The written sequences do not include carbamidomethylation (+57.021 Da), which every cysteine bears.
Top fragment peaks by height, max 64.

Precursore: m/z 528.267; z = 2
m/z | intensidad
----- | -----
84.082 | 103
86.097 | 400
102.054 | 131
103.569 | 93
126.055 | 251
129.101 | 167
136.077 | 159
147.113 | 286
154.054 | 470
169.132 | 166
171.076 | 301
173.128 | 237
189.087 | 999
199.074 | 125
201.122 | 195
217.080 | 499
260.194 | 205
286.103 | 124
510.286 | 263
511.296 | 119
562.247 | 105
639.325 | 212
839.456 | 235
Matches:
- SESLESYIK (very strong)
Modified residues: none | Calculated mass: 1054.5183 Da | Share of listed intensity explained: 72% | Backbone bonds with an ion: 5 of 8 | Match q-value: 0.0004 | Source protein: Ribonuclease Y (rny, P67282) | Residues: 449-457 | Species: Streptococcus pneumoniae | Order not fixed by the main ion series: S1-E2, S3-L4, S6-Y7
Peak labels: {"147.113": "y1 +K", "260.194": "y2 +I", "510.286": "y4 +SY", "639.325": "y5 +E", "839.456": "y7 +SL", "217.080": "b2 +SE", "129.101": "y1-H2O", "199.074": "b2-H2O", "286.103": "b3-H2O", "189.087": "a2", "173.128": "SL-CO internal", "201.122": "SL internal", "86.097": "immonium L/I", "102.054": "immonium E", "136.077": "immonium Y"}

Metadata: Species sampled: Streptococcus pneumoniae TIGR4. Recorded for this sample: strain: TIGR4; material: purified 70S ribosome; extract: in-gel trypsin digest, three gel slices. Peptides were generated by digestion with trypsin. Which instrument? Q Exactive HF.